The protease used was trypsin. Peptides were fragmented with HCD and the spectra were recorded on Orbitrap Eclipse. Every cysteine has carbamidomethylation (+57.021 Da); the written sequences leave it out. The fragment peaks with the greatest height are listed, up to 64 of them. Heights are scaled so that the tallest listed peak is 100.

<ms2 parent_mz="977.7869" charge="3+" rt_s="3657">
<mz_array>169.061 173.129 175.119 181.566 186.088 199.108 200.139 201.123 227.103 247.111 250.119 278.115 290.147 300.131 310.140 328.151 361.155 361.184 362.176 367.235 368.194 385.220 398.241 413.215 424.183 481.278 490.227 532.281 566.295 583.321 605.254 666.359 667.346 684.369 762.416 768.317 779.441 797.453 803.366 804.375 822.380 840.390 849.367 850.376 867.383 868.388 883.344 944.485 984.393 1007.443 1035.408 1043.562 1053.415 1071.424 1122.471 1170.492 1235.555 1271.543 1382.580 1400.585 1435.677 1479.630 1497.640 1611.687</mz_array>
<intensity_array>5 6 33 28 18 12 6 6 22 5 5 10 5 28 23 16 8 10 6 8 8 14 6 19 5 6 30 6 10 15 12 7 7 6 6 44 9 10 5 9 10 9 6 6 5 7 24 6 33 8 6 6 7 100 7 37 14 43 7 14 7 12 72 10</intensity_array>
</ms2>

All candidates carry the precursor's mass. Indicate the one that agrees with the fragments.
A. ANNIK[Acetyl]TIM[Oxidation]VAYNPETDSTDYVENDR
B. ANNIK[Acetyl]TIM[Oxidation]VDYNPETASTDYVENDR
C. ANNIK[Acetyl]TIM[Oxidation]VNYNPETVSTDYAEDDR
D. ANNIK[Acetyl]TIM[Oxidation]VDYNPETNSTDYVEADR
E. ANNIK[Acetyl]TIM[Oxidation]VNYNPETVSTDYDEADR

Candidate E, ANNIK[Acetyl]TIM[Oxidation]VNYNPETVSTDYDEADR. For the b and y ions, the match counts are 10 for A, 11 for B, 20 for C, 14 for D and 22 for E.

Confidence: firm
Labelled peaks: 175.119: y1 | 290.147: y2 | 361.184: y3 | 490.227: y4 | 605.254: y5 | 768.317: y6 | 883.344: y7 | 984.393: y8 | 1071.424: y9 | 1170.492: y10 | 1271.543: y11 | 1400.585: y12 | 1497.640: y13 | 1611.687: y14 | 186.088: b2 | 300.131: b3 | 413.215: b4 | 583.321: b5 | 684.369: b6 | 797.453: b7 | 944.485: b8 | 1043.562: b9 | 1053.415: y9-H2O | 1382.580: y12-H2O | 1479.630: y13-H2O | 169.061: b2-NH3 | 566.295: b5-NH3 | 666.359: b6-H2O | 667.346: b6-NH3 | 779.441: b7-H2O | 385.220: a4 | 173.129: TV-CO internal | 199.108: PE-CO internal | 201.123: TV internal | 227.103: PE internal | 247.111: M[Oxidation]V internal | 250.119: NY-CO internal | 278.115: NY internal | 310.140: PET-H2O internal | 328.151: PET internal | 361.155: M[Oxidation]VN internal | 362.176: TIM[Oxidation] internal | 398.241: NIK[Acetyl] internal | 532.281: K[Acetyl]TIM[Oxidation] internal